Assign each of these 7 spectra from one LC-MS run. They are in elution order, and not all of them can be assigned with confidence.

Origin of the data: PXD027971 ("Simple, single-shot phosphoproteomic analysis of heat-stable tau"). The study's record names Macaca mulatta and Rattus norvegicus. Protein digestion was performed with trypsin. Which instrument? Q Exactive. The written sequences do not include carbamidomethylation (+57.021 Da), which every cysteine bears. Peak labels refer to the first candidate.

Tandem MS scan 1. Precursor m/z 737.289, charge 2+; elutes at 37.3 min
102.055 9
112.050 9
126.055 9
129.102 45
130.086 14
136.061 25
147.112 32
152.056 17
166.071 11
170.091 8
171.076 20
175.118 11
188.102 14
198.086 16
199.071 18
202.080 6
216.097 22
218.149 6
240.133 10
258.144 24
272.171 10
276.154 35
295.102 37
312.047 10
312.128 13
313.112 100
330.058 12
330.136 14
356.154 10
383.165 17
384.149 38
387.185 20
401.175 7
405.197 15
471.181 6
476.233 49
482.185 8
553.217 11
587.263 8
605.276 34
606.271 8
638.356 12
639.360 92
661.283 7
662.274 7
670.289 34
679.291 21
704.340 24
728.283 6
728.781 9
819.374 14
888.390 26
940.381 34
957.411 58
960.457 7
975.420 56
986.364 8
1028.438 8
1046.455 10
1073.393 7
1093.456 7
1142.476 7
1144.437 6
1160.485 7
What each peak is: 147.112 (y1); 276.154 (y2); 405.197 (y3); 476.233 (y4); 605.276 (y5); 704.340 (y6); 819.374 (y7); 986.364 (y8); 1073.393 (y9); 1144.437 (y10); 216.097 (b2); 330.136 (b3); 401.175 (b4); 129.102 (y1-H2O); 130.086 (y1-NH3); 258.144 (y2-H2O); 387.185 (y3-H2O); 587.263 (y5-H2O); 888.390 (y8-H3PO4); 975.420 (y9-H3PO4); 1046.455 (y10-H3PO4); 1160.485 (y11-H3PO4); 198.086 (b2-H2O); 199.071 (b2-NH3); 312.128 (b3-H2O); 313.112 (b3-NH3); 383.165 (b4-H2O); 384.149 (b4-NH3); 471.181 (b5-NH3); 188.102 (a2); 728.283 (parent-H2O(2+)); 728.781 (parent-NH3(2+)); 202.080 (internal-SN); 102.055 (imm. E)
Rank 1: QSNASS(+79.97)DVEAEEK
P(correct): 0.99
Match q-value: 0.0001 | Taxon: Rattus norvegicus | Observed mass: 1472.563 Da

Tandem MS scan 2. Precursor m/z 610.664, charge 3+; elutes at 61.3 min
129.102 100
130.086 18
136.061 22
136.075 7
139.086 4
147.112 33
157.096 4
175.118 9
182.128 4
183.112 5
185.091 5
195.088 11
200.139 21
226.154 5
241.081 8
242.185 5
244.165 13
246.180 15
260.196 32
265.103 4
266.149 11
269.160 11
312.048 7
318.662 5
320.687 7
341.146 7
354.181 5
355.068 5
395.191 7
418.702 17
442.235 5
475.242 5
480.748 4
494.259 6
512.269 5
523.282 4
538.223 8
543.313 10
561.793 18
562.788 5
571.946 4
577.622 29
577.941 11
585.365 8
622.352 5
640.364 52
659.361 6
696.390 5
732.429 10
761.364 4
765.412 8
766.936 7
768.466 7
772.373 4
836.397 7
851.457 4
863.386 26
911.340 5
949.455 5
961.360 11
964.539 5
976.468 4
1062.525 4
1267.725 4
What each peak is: 147.112 (y1); 246.180 (y2); 543.313 (y5); 640.364 (y6); 320.687 (y6(2+)); 768.466 (y7); 1267.725 (y11); 732.429 (y13(2+)); 200.139 (b2); 949.455 (b8); 1062.525 (b9); 129.102 (y1-H2O); 130.086 (y1-NH3); 622.352 (y6-H2O); 766.936 (y14-H3PO4(2+)); 182.128 (b2-H2O); 183.112 (b2-NH3); 269.160 (b3-H3PO4); 851.457 (b8-H3PO4); 964.539 (b9-H3PO4); 266.149 (internal-PPA); 395.191 (internal-PPAE); 494.259 (internal-PPAEV); 696.390 (internal-PVKEEI)
Rank 1: AKS(+79.97)PVKEEIKPPAEVK
P(correct): 0.99
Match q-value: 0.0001 | Taxon: Rattus norvegicus | Observed mass: 1828.970 Da

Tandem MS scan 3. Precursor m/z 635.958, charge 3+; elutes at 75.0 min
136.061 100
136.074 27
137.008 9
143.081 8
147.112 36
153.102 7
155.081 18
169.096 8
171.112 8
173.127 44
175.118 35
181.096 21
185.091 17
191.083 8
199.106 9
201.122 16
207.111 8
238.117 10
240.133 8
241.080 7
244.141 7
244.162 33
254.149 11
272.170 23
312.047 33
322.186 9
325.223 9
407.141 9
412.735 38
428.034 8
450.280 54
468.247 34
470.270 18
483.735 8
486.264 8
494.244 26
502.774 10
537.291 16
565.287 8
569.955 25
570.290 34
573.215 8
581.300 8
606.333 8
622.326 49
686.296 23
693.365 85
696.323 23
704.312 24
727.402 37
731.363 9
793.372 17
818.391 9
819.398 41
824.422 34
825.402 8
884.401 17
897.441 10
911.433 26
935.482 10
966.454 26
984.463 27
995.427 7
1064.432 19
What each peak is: 147.112 (y1); 450.280 (y3); 622.326 (y5); 693.365 (y6); 911.433 (y8); 201.122 (b2); 486.264 (b4); 995.427 (b9); 468.247 (b4-H2O); 897.441 (b9-H3PO4); 984.463 (b10-H3PO4); 1064.432 (b10-H2O); 173.127 (a2)
Rank 1: SLERPSS(+79.97)SASMAGDFRK
P(correct): 0.35
Other possibilities: SLERPS(+79.97)SSASMAGDFRK (0.35); SLERPSSS(+79.97)ASMAGDFRK (0.25)
The site of the modification is ambiguous.
Taxon: Rattus norvegicus | Observed mass: 1904.852 Da

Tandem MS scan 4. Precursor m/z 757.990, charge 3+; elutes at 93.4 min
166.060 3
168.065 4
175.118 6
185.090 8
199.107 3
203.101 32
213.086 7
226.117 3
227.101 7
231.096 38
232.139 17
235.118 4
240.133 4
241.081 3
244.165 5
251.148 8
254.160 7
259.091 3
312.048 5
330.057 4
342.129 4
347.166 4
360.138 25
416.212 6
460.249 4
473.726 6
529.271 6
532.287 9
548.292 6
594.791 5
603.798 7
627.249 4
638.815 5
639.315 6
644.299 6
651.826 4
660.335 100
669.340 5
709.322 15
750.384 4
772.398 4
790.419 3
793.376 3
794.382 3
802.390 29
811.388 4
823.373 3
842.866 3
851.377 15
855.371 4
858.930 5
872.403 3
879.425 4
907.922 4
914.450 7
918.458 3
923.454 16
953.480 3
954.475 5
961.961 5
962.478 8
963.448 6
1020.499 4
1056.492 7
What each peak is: 175.118 (y1); 232.139 (y2); 347.166 (y3); 460.249 (y4); 627.249 (y5); 231.096 (b2); 360.138 (b3); 529.271 (y5-H3PO4); 644.299 (y6-H3PO4); 872.403 (y8-H3PO4); 1056.492 (y10-H3PO4); 851.377 (y15-H3PO4(2+)); 907.922 (y16-H3PO4(2+)); 213.086 (b2-H2O); 342.129 (b3-H2O); 1020.499 (b9-H3PO4); 203.101 (a2)
Rank 1: TEELPRPQS(+79.97)PSDLDS(+79.97)LDGR
P(correct): 0.98
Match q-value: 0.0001 | Taxon: Rattus norvegicus | Observed mass: 2270.948 Da

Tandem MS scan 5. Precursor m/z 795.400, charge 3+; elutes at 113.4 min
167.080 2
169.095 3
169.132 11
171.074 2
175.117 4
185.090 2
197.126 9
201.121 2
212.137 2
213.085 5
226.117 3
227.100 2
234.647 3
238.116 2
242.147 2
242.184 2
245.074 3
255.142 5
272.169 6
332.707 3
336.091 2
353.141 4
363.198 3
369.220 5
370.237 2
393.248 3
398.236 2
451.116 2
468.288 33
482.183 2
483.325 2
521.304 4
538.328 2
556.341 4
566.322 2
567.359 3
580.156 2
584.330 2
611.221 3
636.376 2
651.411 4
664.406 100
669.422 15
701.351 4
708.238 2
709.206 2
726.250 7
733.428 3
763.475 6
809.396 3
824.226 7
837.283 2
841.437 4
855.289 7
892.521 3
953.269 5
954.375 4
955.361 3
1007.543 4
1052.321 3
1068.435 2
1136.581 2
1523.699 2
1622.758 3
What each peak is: 175.117 (y1); 272.169 (y2); 468.288 (y4); 234.647 (y4(2+)); 567.359 (y5); 664.406 (y6); 332.707 (y6(2+)); 763.475 (y7); 892.521 (y8); 1007.543 (y9); 1136.581 (y10); 242.184 (b2); 370.237 (b3); 483.325 (b4); 669.422 (b6); 255.142 (y2-NH3); 651.411 (b6-H2O); 1523.699 (b14-H3PO4); 169.095 (internal-PA); 169.132 (internal-VP-CO); 197.126 (internal-VP); 201.121 (internal-LS); 242.147 (internal-QL); 245.074 (internal-DE); 336.091 (internal-PAS(+79.97)); 393.248 (internal-VPVP); 451.116 (internal-PAS(+79.97)D); 580.156 (internal-PAS(+79.97)DE); 709.206 (internal-PAS(+79.97)DEE)
Rank 1: LKQLSVPAS(+79.97)DEEDEVPVPVPR
P(correct): 0.98
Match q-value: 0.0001 | Taxon: Rattus norvegicus | Observed mass: 2383.178 Da

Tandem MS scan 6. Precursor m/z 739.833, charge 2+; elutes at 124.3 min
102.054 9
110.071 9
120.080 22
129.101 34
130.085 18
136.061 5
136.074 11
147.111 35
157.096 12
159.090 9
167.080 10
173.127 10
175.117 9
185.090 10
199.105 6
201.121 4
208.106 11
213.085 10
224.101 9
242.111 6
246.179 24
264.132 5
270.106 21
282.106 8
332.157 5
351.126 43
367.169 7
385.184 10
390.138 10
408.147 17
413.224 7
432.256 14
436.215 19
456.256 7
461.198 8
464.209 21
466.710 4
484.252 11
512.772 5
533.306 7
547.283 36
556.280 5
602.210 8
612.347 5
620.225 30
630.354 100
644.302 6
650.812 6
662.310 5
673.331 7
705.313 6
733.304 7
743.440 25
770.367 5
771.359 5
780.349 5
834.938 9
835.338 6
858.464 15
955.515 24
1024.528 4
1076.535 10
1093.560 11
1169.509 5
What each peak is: 147.111 (y1); 246.179 (y2); 432.256 (y3); 533.306 (y4); 630.354 (y5); 743.440 (y6); 858.464 (y7); 955.515 (y8); 270.106 (b3); 129.101 (y1-H2O); 130.085 (y1-NH3); 612.347 (y5-H2O); 1024.528 (y9-H3PO4); 512.772 (y9-H3PO4(2+)); 242.111 (a3); 385.184 (internal-PTW); 484.252 (internal-PTWV); 159.090 (imm. W)
Rank 1: (-17.03)-QGTSS(+79.97)PDLPTWVK
P(correct): 0.98
Observed mass: 1477.651 Da

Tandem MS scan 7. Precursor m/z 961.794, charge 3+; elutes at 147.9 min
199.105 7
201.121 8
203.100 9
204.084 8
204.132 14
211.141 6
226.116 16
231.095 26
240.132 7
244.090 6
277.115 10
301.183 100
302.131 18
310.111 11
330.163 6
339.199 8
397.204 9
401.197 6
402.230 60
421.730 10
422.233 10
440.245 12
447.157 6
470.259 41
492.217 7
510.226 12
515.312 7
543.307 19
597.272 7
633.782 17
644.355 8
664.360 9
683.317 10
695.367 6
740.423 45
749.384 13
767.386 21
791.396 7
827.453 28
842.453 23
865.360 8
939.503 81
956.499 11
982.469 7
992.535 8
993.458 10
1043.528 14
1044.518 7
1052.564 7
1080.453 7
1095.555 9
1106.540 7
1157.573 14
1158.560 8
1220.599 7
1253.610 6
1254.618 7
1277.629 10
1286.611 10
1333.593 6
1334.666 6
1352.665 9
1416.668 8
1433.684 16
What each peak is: 204.132 (y2); 301.183 (y3); 402.230 (y4); 515.312 (y5); 740.423 (y8); 827.453 (y9); 956.499 (y10); 1043.528 (y11); 1157.573 (y12); 1286.611 (y13); 1433.684 (y14); 231.095 (b2); 302.131 (b3); 401.197 (b4); 865.360 (b8); 1080.453 (b10); 767.386 (b8-H3PO4); 982.469 (b10-H3PO4); 1095.555 (b11-H3PO4); 1253.610 (b13-H3PO4); 1333.593 (b13-H2O); 203.100 (a2); 199.105 (internal-PT); 201.121 (internal-TV); 226.116 (internal-PGA); 244.090 (internal-EN); 277.115 (internal-FE); 339.199 (internal-PGAI); 440.245 (internal-PGAIT); 1254.618 (b13-H3PO4 iso1)
Rank 1: TEAVS(+79.97)PTVSQLSAVFENSESPGAITPGK
P(correct): 0.90
Other possibilities: TEAVSPT(+79.97)VSQLSAVFENSESPGAITPGK (0.05)
The site of the modification is ambiguous.
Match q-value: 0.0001 | Taxon: Rattus norvegicus | Observed mass: 2882.360 Da